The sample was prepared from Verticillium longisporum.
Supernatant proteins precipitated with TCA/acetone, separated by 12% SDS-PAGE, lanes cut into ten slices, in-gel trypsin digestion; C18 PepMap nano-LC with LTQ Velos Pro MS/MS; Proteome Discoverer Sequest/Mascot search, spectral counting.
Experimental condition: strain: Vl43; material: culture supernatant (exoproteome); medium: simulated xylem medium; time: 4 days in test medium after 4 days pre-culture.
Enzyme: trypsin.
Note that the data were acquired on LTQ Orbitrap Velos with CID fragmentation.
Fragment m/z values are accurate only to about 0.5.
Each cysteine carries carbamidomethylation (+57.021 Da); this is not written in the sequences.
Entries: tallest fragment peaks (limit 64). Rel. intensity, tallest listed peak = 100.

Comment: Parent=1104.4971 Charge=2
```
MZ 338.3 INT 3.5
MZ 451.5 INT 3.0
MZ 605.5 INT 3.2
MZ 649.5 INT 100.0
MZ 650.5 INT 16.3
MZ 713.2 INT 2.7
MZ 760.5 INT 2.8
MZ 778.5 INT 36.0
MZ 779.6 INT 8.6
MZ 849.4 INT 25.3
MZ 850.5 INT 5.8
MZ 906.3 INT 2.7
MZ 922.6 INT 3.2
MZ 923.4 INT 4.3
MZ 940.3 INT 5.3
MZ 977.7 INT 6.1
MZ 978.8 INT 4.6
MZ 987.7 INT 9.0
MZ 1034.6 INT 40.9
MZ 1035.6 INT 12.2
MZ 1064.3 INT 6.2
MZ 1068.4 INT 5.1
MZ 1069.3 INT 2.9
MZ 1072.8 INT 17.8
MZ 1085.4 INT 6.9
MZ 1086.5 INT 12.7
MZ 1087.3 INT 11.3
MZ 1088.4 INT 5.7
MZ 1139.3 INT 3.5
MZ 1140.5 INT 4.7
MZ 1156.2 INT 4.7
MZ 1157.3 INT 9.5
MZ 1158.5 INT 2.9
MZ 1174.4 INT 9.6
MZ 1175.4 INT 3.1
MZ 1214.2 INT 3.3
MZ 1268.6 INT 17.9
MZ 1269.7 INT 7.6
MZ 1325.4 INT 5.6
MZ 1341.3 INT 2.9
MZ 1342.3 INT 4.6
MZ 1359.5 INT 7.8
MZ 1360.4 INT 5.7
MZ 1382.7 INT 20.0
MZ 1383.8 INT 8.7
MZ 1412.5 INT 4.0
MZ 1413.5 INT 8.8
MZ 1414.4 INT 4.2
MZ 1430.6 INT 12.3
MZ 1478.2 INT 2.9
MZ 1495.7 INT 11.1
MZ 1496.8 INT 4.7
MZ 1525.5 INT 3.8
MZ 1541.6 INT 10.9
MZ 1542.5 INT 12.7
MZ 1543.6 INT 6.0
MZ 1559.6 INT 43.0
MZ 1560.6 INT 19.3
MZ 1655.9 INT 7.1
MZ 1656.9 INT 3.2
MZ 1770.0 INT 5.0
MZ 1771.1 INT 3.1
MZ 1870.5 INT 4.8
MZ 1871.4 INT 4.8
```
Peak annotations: 338.3 y2; 451.5 y3; 649.5 y5; 778.5 y6; 849.4 y7; 977.7 y8; 1034.6 y9; 1268.6 y11; 1382.7 y12; 1495.7 y13; 1655.9 y14; 1770.0 y15; 987.7 y17++; 713.2 b6; 940.3 b8; 1174.4 b10; 1359.5 b12; 1430.6 b13; 1559.6 b14; 760.5 y6-H2O; 923.4 b8-NH3; 1085.4 b9-H2O; 1086.5 b9-NH3; 1157.3 b10-NH3; 1412.5 b13-H2O; 1413.5 b13-NH3; 1541.6 b14-H2O; 1542.5 b14-NH3; 650.5 y5 isotope; 779.6 y6 isotope; 850.5 y7 isotope; 978.8 y8 isotope; 1035.6 y9 isotope; 1158.5 b10-NH3 isotope; 1175.4 b10 isotope; 1269.7 y11 isotope; 1360.4 b12 isotope; 1383.8 y12 isotope; 1414.4 b13-NH3 isotope; 1496.8 y13 isotope; 1543.6 b14-NH3 isotope; 1560.6 b14 isotope; 1656.9 y14 isotope; 1771.1 y15 isotope
Candidates: {"SM[+15.9949]GFNCLNYAGQAEPTLYR": 0.99}
Modified residues: oxidation on M2; Calculated mass: 2206.9776 Da; Mass error: +0.9 ppm; Explained intensity: 84%; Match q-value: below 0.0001; Stretches of unproven order: S1-M2, G3-F4, Y9-A10, P15-T16, Y18-R19